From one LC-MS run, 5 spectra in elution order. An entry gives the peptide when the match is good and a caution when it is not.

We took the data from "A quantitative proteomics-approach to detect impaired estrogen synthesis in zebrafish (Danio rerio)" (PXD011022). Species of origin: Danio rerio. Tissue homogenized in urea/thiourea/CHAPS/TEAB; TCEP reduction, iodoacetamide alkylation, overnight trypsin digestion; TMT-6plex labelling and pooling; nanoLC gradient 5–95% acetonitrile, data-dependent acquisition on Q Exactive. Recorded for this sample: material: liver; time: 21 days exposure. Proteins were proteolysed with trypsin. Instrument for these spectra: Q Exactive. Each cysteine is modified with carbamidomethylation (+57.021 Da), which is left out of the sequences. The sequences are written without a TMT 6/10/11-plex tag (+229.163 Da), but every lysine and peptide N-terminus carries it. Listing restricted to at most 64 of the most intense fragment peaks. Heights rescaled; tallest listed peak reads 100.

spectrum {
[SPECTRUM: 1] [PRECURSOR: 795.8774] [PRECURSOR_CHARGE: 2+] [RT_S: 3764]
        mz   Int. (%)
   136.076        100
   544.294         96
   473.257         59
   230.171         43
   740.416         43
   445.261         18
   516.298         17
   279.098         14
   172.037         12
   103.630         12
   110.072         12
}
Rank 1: DGAAPVLDYDYY [60%]
Identified fragments:
immonium Y	136.076
cleaved tag	230.171
int(DY)	279.098
a3	445.261
b3	473.257
a4	516.298
b4	544.294
b6	740.416

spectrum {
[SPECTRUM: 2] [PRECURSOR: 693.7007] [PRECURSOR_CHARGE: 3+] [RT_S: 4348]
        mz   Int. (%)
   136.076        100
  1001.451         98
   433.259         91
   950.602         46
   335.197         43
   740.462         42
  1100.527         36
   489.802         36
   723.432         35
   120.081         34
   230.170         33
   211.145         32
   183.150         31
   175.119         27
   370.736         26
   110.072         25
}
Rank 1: RPEGVPLVYESFNWR isolated at M+1 [85%]
Modified residues: only the fixed ones
Calculated mass: 2077.0948 Da
Order not shown by the fragments: R1-G4, V5-P6, Y9-W14
Identified fragments:
immonium F	120.081
immonium Y	136.076
y1	175.119
int(PL-CO)	183.150
int(PL)	211.145
cleaved tag	230.170
b4++	335.197
b6++	433.259
b7++	489.802
y7	1001.451
y8	1100.527

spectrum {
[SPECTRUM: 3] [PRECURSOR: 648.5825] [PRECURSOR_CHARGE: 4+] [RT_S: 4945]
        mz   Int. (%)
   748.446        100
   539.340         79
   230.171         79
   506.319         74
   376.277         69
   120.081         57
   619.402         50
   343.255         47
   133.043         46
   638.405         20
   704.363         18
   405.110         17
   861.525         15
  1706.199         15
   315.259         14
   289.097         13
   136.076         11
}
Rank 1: LYLELTCEDAVCQQVYK isolated at M+1 [50%]; or LYLELTCEDAVCQ(+0.98)QVYK [25%]; or LYLELTCEDAVCQQ(+0.98)VYK [25%]
Deamidation and a 13C precursor both add about 1 Da.
Identified fragments for the first candidate:
immonium C(cam)	133.043
immonium Y	136.076
cleaved tag	230.171
int(CQ)	289.097
a1	315.259
b1	343.255
y1	376.277
int(CED)	405.110
b2	506.319
y2	539.340
b3	619.402
y3	638.405
b4	748.446
b5	861.525

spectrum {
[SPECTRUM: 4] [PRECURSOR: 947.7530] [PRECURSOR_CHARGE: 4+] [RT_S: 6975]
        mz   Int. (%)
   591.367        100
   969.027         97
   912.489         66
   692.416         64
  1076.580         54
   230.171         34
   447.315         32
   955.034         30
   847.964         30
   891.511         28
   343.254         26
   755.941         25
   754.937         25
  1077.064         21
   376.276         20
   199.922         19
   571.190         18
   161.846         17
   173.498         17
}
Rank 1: LPKPWNQADADELMTLAEEVNAAQTGSAK isolated at M+2 [90%]
Modified residues: only the fixed ones
Calculated mass: 3784.9914 Da
Order not shown by the fragments: P2-D9, A10-D11, M14-V20, N21-A22, A23-Q24, G26-S27
Identified fragments:
cleaved tag	230.171
b1	343.254
y1	376.276
y2	447.315
y4	591.367
y5	692.416
b9++	754.937
b11++	847.964
y7	891.511
b12++	912.489
b13++	969.027
y9	1076.580

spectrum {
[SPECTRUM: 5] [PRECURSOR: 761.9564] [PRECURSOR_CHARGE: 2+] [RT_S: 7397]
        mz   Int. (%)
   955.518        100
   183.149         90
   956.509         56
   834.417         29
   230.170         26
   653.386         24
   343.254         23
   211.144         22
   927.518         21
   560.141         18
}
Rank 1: LFYTSNIPIIL [50%]
Identified fragments:
cleaved tag	230.170
b1	343.254
b3	653.386
a6	927.518
b6	955.518